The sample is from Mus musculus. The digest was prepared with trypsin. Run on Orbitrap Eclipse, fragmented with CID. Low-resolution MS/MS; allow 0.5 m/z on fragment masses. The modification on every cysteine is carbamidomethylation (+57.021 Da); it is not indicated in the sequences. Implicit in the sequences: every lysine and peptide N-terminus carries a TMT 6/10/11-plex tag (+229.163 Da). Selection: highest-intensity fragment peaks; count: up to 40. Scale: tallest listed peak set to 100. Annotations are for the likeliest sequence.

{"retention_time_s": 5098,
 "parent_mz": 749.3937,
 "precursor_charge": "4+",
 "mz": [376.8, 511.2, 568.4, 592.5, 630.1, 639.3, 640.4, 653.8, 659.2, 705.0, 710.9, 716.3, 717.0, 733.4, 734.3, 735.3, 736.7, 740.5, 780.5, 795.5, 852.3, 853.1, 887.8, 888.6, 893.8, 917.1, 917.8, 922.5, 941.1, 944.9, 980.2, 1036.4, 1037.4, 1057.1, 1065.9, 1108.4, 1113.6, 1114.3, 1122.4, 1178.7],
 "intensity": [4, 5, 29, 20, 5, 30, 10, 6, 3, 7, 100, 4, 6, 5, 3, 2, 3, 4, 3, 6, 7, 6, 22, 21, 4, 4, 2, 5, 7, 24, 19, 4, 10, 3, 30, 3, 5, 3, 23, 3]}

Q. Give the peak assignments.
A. b19+++ = 710.9, y7 = 639.3, b19++ = 1065.9, y6 = 568.4, b16++ = 944.9, b20++ = 1122.4, b15++ = 887.8, b17++ = 980.2, b18++ = 1037.4, y7 M+1 = 640.4, b14++ = 852.3, b13++ = 795.5, y5 = 511.2, y10 = 922.5, b11++ = 716.3, y11 = 1036.4, y8++ = 376.8, b21++ = 1178.7

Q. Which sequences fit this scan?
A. DTSTIGQERVDSANALANGLIAGGHAAR (confidence 0.99)

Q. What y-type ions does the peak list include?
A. y5, y6, y7, y8, y10 and y11.